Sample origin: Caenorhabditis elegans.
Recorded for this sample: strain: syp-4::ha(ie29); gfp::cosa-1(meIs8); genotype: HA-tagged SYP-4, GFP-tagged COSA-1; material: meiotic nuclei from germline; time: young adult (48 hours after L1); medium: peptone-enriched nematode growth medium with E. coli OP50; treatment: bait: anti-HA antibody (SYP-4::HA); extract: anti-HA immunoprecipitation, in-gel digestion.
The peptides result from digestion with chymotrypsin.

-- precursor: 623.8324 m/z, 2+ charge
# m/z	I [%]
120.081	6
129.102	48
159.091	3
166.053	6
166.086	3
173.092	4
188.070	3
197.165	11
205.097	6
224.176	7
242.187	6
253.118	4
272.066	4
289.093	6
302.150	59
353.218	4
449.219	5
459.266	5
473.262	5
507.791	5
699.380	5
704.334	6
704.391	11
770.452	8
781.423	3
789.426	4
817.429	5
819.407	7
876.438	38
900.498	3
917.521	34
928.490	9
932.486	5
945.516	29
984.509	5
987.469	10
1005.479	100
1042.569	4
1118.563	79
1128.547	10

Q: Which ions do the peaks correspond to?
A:
205.097  y1
302.150  y2
449.219  y3
704.391  y5
876.438  y7
1005.479  y8
1118.563  y9
242.187  b2
699.380  b6
945.516  b8
473.262  b8^2
1042.569  b9
987.469  y8-H2O
224.176  b2-H2O
353.218  b3-H2O
781.423  b7-NH3
928.490  b8-NH3
917.521  a8
120.081  imm F
159.091  imm W

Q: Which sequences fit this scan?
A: KLEGDRVFPW
Chance of being right: 0.99

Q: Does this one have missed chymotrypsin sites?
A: Uncut after L2; total 1.

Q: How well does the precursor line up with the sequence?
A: Since the calculated m/z is 623.8326, the error works out to -0.3 ppm.

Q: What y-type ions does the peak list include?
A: y1, y2, y3, y5, y7, y8 and y9.